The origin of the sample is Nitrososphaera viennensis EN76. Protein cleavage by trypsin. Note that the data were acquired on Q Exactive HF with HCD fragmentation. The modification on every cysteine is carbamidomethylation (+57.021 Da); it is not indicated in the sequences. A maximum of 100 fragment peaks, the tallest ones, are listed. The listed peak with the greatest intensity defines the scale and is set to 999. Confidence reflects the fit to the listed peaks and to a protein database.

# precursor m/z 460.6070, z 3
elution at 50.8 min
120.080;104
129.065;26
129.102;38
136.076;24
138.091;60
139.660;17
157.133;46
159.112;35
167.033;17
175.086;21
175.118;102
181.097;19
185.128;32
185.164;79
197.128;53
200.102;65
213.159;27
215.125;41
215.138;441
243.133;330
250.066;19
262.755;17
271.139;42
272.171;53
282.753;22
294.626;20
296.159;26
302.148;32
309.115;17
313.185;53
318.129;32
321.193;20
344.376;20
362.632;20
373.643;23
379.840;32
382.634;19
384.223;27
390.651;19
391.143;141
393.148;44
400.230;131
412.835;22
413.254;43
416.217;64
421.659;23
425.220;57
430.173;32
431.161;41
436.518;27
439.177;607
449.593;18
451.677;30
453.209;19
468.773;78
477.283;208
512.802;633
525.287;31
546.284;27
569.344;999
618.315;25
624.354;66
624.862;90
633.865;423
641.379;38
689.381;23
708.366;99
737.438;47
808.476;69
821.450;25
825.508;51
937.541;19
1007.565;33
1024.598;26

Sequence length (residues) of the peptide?
It has 12 residues.

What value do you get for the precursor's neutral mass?
1378.799 Da, where the mass equals 3 times (m/z − 1.00728).

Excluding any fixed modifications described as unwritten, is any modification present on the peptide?
No, there is none to report.

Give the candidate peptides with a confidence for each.
LEIAQALVNRPR
Certainty: 99%

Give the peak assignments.
ion	m/z
internal IA-CO	157.133
y(1)	175.118
internal IA	185.128
internal LV-CO	185.164
internal AQ	200.102
internal LV	213.159
a(2)	215.138
b(2)	243.133
internal AQA	271.139
y(2)	272.171
internal IAQ	313.185
y(5)²⁺	321.193
internal IAQA	384.223
y(7)²⁺	413.254
y(8)-NH3²⁺	468.773
y(8)²⁺	477.283
y(9)²⁺	512.802
y(4)-NH3	525.287
y(10)²⁺	569.344
y(5)-NH3	624.354
y(11)-H2O²⁺	624.862
y(11)²⁺	633.865
y(5)	641.379
y(6)-NH3	737.438
y(7)-NH3	808.476
y(7)	825.508
y(9)-NH3	1007.565
y(9)	1024.598

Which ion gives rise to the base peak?
m/z 569.344 is assigned as y(10)²⁺, that is, the last 10 residues (IAQALVNRPR), charge 2+.

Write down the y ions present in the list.
y1, y2, y5, y7, y8, y9, y10 and y11.

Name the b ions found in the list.
b2.